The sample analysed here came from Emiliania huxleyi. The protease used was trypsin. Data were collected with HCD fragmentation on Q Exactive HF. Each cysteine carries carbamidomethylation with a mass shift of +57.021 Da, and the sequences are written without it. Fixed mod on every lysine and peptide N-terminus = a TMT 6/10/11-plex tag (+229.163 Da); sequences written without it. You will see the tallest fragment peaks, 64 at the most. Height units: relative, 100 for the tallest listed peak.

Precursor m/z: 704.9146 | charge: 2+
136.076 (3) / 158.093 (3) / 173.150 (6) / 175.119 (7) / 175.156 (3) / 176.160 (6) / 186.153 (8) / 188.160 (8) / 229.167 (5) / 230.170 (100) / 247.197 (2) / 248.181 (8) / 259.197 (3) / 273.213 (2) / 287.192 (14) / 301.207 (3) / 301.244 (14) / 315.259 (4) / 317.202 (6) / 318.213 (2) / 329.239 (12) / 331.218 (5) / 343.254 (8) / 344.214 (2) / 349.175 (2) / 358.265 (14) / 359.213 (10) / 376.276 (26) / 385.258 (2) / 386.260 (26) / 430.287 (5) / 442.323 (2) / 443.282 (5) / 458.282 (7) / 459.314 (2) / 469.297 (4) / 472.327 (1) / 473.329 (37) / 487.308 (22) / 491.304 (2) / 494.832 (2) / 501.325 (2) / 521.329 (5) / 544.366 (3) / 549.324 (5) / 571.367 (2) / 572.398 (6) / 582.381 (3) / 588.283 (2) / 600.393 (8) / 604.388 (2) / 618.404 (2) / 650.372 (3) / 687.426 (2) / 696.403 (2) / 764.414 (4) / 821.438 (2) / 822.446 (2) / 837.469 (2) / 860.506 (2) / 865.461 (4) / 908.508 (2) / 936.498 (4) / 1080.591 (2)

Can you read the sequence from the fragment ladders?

The precursor at m/z 704.9146, charge 2+, has a neutral mass of 1407.815 Da.

y-ion series, C-terminus onward, starting at 19.018 (water plus a proton):
y1 376.276: +357.258 = K(+229.16)
y2 473.329: +97.053 = P
y3 544.366: +71.037 = A
y? 860.506: +316.140 = a mass that would fit C(+57.02) + R
y? 1080.591: +220.085 = a mass that would fit G + Y
What remains between the final y ion and the whole peptide (MH+)? 328.23 = V with the terminal +229.16

Start at 1.007 (a proton) and follow the b series from the N-terminus:
b1 329.239: +328.232 = V with the terminal +229.16
b2 386.260: +57.021 = G
b3 549.324: +163.064 = Y
b4 650.372: +101.048 = T
b5 764.414: +114.042 = N
b6 865.461: +101.047 = T
b7 936.498: +71.037 = A
MH+ less water exceeds the last b ion by 454.31, corresponding to a mass that would fit K(+229.16) + P

The match is VGYTNTAPK (calculated mass 1407.813 Da).

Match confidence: confident, 99%
Labelled peaks: 136.08 is Imm-Y; 230.17 is tag ion; 301.24 is a1; 329.24 is b1; 358.27 is a2; 376.28 is y1; 386.26 is b2; 473.33 is y2; 521.33 is a3; 544.37 is y3; 549.32 is b3; 650.37 is b4; 696.40 is parent-NH3 2+; 764.41 is b5; 837.47 is a6; 860.51 is y6; 865.46 is b6; 908.51 is a7; 936.50 is b7; 1080.59 is y8